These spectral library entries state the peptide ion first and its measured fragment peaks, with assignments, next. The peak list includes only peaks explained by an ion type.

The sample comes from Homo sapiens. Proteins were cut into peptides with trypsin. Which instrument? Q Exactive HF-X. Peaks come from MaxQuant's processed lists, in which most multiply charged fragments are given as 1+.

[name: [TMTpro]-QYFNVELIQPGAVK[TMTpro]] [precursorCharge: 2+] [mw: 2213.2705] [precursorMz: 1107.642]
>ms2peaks
120.0812; 6 (imm F)
305.2141; 20 (intact tag)
405.2791; 5 (a1)
433.2732; 32 (b1)
451.3202; 57 (y1)
550.3890; 16 (y2)
568.3425; 5 (a2)
596.3370; 18 (b2)
621.4256; 6 (y3)
678.4473; 9 (y4)
743.4055; 14 (b3)
775.5007; 100 (y5)
857.4476; 26 (b4)
886.5331; 20 (y6-NH3)
903.5605; 10 (y6)
928.5239; 6 (a5)
956.5168; 27 (b5)
1016.6450; 8 (y7)
1085.5590; 50 (b6)
1129.7252; 5 (y8)
1198.6431; 45 (b7)
1258.7701; 7 (y9)
1311.7268; 31 (b8)
1439.7834; 21 (b9)
2214.2788; 23 (prec)
Probability: 99%

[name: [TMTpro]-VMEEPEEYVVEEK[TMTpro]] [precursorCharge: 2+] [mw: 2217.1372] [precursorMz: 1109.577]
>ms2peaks
136.0759; 9 (imm Y)
305.2141; 41 (intact tag)
356.1454; 19 (int EEP)
376.2880; 37 (a1)
404.2832; 89 (b1)
451.3202; 55 (y1)
519.2092; 13 (int PEEY)
535.3238; 35 (b2)
580.3632; 35 (y2)
618.2777; 11 (int PEEYV)
636.3729; 12 (a3)
664.3673; 60 (b3)
691.3967; 10 (y3-H2O)
709.4062; 47 (y3)
765.4149; 20 (a4)
793.4096; 100 (b4)
808.4747; 39 (y4)
907.5434; 18 (y5)
1019.5043; 11 (b6)
1070.6071; 21 (y6)
1148.5468; 37 (b7)
1311.6104; 30 (b8)
1410.6781; 30 (b9)
1425.7458; 42 (y9)
1509.7468; 14 (b10)
2218.1458; 40 (prec)
Probability: 99%

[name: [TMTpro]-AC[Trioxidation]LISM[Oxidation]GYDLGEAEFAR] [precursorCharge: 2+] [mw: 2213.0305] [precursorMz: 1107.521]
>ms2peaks
158.0923; 4 (y1-NH3)
175.1189; 24 (y1)
229.1293; 3 (y2-NH3)
246.1559; 7 (y2)
305.2140; 9 (intact tag)
348.2566; 17 (a1)
376.2001; 4 (y3-NH3)
376.2518; 100 (b1)
393.2245; 20 (y3)
522.2675; 6 (y4)
527.2463; 68 (b2)
593.3047; 20 (y5)
612.3356; 13 (a3)
640.3306; 12 (b3)
722.3469; 2 (y6)
779.3691; 12 (y7)
892.4531; 37 (y8)
1007.4797; 7 (y9)
1170.5439; 3 (y10)
1227.5651; 15 (y11)
1310.6025; 11 (y12-CH4SO)
1397.6342; 43 (y13-CH4SO)
1461.6320; 5 (y13)
1492.7072; 3 (b11)
1510.7184; 33 (y14-CH4SO)
1574.7168; 4 (y14)
1623.8030; 12 (y15-CH4SO)
Probability: 90%

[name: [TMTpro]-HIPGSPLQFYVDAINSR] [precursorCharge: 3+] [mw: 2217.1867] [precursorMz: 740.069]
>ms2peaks
110.0718; 41 (imm H)
120.0811; 21 (imm F)
136.0759; 24 (imm Y)
155.0817; 12 (int PG)
175.1192; 18 (y1)
183.1494; 21 (int IP-CO)
185.0924; 7 (int SP)
211.1441; 13 (int IP)
224.1030; 17 (int PGS-H2O)
242.1135; 15 (int PGS)
305.2137; 11 (intact tag)
339.2027; 16 (int PLQ)
398.7361; 16 (b5++)
414.2787; 15 (a1)
442.2738; 86 (b1)
447.2612; 9 (b6++)
503.8040; 9 (b7++)
527.3629; 14 (a2)
555.3583; 100 (b2)
560.3156; 57 (y5)
675.3419; 24 (y6)
774.4112; 32 (y7)
778.4542; 55 (b5-H2O)
796.4637; 19 (b5)
937.4747; 49 (y8)
1084.5426; 58 (y9)
1134.6595; 17 (b8)
1195.5750; 15 (y10-NH3)
1212.6028; 27 (y10)
1325.6885; 11 (y11)
Probability: 99%